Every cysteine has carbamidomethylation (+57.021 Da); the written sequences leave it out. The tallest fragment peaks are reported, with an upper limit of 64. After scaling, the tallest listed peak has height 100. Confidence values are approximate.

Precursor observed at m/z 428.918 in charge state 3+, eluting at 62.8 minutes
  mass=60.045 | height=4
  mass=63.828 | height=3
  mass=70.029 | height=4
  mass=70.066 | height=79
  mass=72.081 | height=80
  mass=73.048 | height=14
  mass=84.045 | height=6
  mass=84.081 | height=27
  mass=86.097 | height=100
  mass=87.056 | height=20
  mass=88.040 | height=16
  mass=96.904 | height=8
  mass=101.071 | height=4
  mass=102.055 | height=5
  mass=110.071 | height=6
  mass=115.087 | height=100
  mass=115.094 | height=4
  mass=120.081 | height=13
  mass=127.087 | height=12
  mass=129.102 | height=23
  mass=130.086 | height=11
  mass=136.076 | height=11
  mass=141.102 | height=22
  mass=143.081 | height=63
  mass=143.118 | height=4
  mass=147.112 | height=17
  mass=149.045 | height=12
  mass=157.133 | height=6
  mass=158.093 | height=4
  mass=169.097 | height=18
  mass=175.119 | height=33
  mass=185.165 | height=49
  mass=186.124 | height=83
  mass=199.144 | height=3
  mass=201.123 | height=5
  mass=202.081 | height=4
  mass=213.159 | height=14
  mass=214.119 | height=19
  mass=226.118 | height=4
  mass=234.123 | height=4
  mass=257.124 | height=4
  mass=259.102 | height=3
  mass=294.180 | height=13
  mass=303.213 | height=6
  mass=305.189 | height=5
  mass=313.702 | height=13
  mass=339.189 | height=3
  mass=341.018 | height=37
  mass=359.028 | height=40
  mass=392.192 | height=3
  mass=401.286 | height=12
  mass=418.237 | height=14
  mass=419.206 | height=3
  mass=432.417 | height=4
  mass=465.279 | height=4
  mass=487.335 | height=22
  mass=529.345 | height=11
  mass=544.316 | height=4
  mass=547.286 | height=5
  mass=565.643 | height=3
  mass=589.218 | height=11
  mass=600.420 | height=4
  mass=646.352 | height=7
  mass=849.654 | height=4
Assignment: NVAAGSNAIALKR
Chance of being right: 98%
Not ruled out: none
PTMs: none; Calculated monoisotopic mass: 1283.7310 Da; Intensity explained: 36%; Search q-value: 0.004; Order not shown by the fragments: N1-V2, G5-A8, A10-L11
Fragment ions:
86.097	imm L/I
186.124	a2
72.081	imm V
175.119	y1
84.081	imm K-NH3
487.335	y4
87.056	a1
214.119	b2
303.213	y2
465.279	y9(2+)
600.420	y5
60.045	imm S
158.093	y1-NH3
259.102	GSN internal

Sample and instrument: Sample details: organism: cyanobacterial consortium (Candidatus Phormidium alkaliphilum with heterotrophic bacteria); material: cell pellet; treatment: 13C-bicarbonate (2% 13C); setting: stirred photobioreactor, 16:8 h light:dark. The proteins had been digested by trypsin. The fragmentation method was HCD, and the measurements were made on Q Exactive.